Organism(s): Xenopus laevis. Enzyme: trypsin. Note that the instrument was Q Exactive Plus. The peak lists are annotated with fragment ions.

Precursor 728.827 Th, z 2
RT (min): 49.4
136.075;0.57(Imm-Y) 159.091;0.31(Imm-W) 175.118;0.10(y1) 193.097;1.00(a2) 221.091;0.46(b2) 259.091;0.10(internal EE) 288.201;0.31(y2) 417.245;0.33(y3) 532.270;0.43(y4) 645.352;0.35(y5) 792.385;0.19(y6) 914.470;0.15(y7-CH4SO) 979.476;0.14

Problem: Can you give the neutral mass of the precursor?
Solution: First m/z − 1.00728, then × 2: 1455.639 Da.

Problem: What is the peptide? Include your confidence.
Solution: GYEEWM(+15.99)LN(+0.98)EIR, firm, 99%